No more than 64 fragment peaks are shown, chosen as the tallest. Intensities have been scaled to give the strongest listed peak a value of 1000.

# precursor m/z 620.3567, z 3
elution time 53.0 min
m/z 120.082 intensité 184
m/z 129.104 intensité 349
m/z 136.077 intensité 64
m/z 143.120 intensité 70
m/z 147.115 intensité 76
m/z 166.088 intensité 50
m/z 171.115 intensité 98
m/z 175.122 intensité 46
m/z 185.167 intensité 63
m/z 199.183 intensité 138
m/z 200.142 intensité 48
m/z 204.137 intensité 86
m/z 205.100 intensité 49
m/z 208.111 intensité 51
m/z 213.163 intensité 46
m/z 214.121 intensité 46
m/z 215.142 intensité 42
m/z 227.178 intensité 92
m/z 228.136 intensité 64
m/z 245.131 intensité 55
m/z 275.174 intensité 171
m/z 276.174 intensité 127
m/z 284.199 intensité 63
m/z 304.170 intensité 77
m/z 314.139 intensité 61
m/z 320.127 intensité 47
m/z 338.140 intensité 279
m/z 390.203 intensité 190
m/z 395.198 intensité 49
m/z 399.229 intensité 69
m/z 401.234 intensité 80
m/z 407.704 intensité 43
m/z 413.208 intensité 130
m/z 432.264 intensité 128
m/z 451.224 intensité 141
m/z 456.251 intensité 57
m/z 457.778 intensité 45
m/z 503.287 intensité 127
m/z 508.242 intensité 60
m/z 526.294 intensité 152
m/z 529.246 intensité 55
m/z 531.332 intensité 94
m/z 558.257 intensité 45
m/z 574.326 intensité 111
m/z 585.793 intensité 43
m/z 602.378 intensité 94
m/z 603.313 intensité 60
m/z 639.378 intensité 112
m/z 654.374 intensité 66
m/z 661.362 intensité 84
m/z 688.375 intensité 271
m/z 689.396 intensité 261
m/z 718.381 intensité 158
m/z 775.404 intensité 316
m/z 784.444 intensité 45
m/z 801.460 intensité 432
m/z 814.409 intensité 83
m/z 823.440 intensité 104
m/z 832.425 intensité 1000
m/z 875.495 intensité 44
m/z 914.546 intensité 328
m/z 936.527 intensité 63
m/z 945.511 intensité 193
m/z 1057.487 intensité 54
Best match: FKPDTVILLGGGSALDAGK, probability 0.99
Elemental formula: C84H139N21O26
Calculated monoisotopic mass: 1858.0200 Da
Mass error: +15.2 ppm
Intensity explained: 69%
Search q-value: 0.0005
Precursor neutral mass: 1858.048 Da
Fragment assignments: imm. F (120.082) | y1-18 (129.104) | internal LG-28 (143.120) | y1 (147.115) | internal LG (171.115) | internal VI-28 (185.167) | internal IL-28 (199.183) | y2 (204.137) | internal VI (213.163) | internal IL (227.178) | internal LGG (228.136) | y3 (275.174) | b2 (276.174) | internal LLG (284.199) | internal PDT (314.139) | y4 (390.203) | b7^2 (401.234) | internal PDTV (413.208) | b8^2 (457.778) | y5 (503.287) | internal PDTVI (526.294) | y6 (574.326) | internal PDTVIL (639.378) | y7 (661.362) | b6 (688.375) | y8 (718.381) | y9 (775.404) | b7 (801.460) | y10-18 (814.409) | y10 (832.425) | b8 (914.546) | y11 (945.511)

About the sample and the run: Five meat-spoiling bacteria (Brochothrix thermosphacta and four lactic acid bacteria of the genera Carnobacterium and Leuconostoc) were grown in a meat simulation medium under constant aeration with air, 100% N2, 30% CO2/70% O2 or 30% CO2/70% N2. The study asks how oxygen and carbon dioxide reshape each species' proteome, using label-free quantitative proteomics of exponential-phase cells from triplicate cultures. Experimental condition: material: bacterial cells; medium: meat simulation medium; time: exponential growth phase. Protein digestion was performed with trypsin. The fragmentation method was HCD, and the measurements were made on Q Exactive HF-X.